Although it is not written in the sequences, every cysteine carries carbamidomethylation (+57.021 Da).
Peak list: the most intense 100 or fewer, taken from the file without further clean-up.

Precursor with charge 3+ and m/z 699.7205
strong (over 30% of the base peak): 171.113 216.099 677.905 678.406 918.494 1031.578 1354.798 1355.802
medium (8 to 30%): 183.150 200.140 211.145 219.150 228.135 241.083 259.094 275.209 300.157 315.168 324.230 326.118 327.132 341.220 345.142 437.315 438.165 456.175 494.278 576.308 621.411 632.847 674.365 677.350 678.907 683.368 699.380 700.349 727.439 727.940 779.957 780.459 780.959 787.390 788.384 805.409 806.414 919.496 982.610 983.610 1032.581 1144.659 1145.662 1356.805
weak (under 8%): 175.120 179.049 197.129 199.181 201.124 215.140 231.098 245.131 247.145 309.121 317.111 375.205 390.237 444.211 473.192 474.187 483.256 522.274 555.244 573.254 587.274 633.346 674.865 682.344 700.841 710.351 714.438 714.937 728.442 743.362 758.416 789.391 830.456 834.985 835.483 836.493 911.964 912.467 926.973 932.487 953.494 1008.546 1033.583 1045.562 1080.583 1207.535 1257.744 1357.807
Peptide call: GLEESQVPLIIIQTADDKK
Match confidence: 0.99
Other candidates: n/a
Error: +1.5 ppm | Matched intensity: 68% | Cleavages seen: 14 of 18 | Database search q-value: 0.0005 | Precursor neutral mass: 2096.140 Da | Residues the ladder does not order: G1-L2, S5-Q6, A15-D16
Peak labels: 275.209 = y2 | 390.237 = y3 | 576.308 = y5 | 677.350 = y6 | 805.409 = y7 | 918.494 = y8 | 1031.578 = y9 | 1144.659 = y10 | 1257.744 = y11 | 1354.798 = y12 | 677.905 = y12^2 | 727.439 = y13^2 | 834.985 = y15^2 | 171.113 = b2 | 300.157 = b3 | 743.362 = b7 | 953.494 = b9 | 788.384 = y7-NH3 | 183.150 = internal PL-CO | 197.129 = internal VP | 200.140 = internal QV-CO | 211.145 = internal PL | 216.099 = internal SQ | 228.135 = internal QV | 231.098 = internal EE-CO | 241.083 = internal EE-H2O | 259.094 = internal EE | 315.168 = internal SQV | 324.230 = internal PLI | 327.132 = internal ESQ-H2O | 345.142 = internal ESQ | 437.315 = internal PLII | 444.211 = internal ESQV | 474.187 = internal EESQ | 678.406 = y12^2 iso1 | 678.907 = y12^2 iso2 | 727.940 = y13^2 iso1 | 728.442 = y13^2 iso2 | 789.391 = y7-NH3 iso1 | 806.414 = y7 iso1 | 835.483 = y15^2 iso1 | 919.496 = y8 iso1 | 1032.581 = y9 iso1 | 1033.583 = y9 iso2 | 1145.662 = y10 iso1 | 1355.802 = y12 iso1 | 1356.805 = y12 iso2 | 1357.807 = y12 iso3

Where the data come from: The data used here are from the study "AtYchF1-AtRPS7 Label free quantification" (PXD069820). The sample originates from Arabidopsis thaliana. Sample details: material: whole seedlings; time: 11 days old. Protein digestion was performed with trypsin. Spectra were acquired by HCD fragmentation; the instrument was Orbitrap Fusion Lumos.